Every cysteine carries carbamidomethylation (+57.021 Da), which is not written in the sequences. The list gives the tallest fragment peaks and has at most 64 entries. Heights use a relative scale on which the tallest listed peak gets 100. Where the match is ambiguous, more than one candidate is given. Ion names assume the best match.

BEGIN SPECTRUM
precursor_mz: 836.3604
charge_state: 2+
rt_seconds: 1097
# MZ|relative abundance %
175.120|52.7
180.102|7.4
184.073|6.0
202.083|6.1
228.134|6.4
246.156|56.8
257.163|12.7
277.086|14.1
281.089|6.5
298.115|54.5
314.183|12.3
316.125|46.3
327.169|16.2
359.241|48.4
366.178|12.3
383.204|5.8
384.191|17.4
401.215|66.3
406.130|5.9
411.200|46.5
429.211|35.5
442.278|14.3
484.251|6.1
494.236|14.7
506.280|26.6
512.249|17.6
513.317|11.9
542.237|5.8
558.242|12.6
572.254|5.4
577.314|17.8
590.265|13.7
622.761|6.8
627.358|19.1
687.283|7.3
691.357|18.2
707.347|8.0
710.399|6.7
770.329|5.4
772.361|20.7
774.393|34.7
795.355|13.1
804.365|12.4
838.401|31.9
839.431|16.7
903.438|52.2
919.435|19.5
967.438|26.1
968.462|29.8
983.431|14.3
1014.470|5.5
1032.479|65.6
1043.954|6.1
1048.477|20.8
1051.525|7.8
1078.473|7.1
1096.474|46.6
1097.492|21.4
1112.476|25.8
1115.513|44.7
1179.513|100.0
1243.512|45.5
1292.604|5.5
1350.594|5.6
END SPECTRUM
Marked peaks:
- y(1), 175.120
- y(2), 246.156
- y(3), 359.241
- y(6), 707.347
- y(7), 838.401
- y(8), 967.438
- y(9), 1096.474
- y(10), 1243.512
- b(3), 202.083
- b(5), 316.125
- b(6), 429.211
- y(9)-18, 1078.473
- y(10)-64, 1179.513
- y(11)-64, 1292.604
- b(3)-18, 184.073
- b(5)-18, 298.115
- b(6)-18, 411.200
- b(7)-64, 512.249
- b(7)-18, 558.242
- b(8)-18, 687.283
- b(9)-64, 770.329
- a(6), 401.215
- prec-64^2, 804.365
- GGL internal, 228.134
- M[Oxidation]EE internal, 406.130
Best candidate: SGGGGLM[Oxidation]EEMNAM[Dioxidation]LAR (0.65); else SGGGGLM[Oxidation]EEM[Dioxidation]NAMLAR (0.25); else something else (0.10)
From protein: Vasodilator-stimulated phosphoprotein (VASP, P50552)
Residues: 258-273
Precursor neutral mass: 1670.706 Da

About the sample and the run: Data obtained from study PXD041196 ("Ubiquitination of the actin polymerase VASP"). In terms of species, the sample is from Homo sapiens. Experimental condition: strain: HEK293; material: immunoprecipitated Myc-VASP gel band; genotype: overexpression of Myc-tagged human VASP; treatment: MG-132; dose: 10 µM; time: 1 h; extract: Myc immunoprecipitation. Protease for the digest: trypsin. Instrument: Q Exactive HF (fragmentation by HCD).